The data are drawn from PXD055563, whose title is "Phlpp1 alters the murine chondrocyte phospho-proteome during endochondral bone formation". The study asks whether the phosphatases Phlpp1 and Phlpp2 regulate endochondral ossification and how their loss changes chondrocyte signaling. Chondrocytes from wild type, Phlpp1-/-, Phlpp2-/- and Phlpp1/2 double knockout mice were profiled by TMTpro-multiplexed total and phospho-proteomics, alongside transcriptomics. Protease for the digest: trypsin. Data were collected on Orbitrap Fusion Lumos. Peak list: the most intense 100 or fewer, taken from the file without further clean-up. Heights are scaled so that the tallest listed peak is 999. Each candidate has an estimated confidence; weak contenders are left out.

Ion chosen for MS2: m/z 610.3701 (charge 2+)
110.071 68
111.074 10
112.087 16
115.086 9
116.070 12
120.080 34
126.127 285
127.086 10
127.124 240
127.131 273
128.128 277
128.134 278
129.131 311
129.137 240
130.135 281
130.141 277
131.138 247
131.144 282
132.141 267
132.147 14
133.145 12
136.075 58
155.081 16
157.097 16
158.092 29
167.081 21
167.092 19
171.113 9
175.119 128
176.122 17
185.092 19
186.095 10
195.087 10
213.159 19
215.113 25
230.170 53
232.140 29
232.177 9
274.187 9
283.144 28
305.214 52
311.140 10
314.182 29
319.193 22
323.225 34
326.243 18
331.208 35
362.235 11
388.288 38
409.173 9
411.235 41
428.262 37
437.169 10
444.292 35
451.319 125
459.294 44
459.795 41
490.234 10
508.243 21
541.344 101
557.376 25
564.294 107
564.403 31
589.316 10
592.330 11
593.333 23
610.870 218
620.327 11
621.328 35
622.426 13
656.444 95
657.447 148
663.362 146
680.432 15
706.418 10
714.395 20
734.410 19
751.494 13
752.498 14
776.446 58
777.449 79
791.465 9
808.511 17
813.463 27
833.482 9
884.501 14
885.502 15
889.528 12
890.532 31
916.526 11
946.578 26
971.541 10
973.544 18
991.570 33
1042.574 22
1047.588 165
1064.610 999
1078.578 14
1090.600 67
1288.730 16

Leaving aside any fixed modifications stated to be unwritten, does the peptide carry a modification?
Yes, it is modified: a TMTpro tag on the N-terminus.

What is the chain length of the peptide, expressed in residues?
It has 9 residues.

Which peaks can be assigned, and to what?
175.12 y1 +R, 232.14 y2 +G, 331.21 y3 +V, 444.29 y4 +I, 557.38 y5 +I, 656.44 y6 +V, 362.24 b1 +(+304.21)-G, 564.29 b3 +SD, 663.36 b4 +V, 776.45 b5 +I, 889.53 b6 +I, 158.09 y1-17, 215.11 y2-17, 314.18 y3-17, 326.24 VII internal, 112.09 R-17 immonium, 305.21 intact tag, 126.13 reporter ion, 127.12 reporter ion, 127.13 reporter ion, 128.13 reporter ion, 128.13 reporter ion, 129.13 reporter ion, 129.14 reporter ion, 130.14 reporter ion, 130.14 reporter ion, 131.14 reporter ion, 131.14 reporter ion, 132.14 reporter ion, 132.15 reporter ion, 133.15 reporter ion, 176.12 y1 M+1

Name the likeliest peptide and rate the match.
(+304.21)-GSDVIIVGR, firm